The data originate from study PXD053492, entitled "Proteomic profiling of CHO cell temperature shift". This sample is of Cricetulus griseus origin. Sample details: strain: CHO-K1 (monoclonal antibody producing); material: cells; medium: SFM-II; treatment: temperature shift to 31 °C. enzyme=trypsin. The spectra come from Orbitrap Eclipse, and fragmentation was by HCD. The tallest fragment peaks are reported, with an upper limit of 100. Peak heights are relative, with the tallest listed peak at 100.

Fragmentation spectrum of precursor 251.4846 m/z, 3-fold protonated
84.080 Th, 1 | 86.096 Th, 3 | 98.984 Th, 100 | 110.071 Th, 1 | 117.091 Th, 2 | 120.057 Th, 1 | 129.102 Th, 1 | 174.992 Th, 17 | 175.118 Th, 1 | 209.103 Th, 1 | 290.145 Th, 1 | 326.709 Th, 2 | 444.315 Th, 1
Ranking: {"HLGNAIK": "possible"}
Annotation:
| m/z | ion |
|---|---|
| 86.096 | Imm-L/I |
| 84.080 | Imm-K-17 |
| 110.071 | Imm-H |
| 129.102 | y1-18 |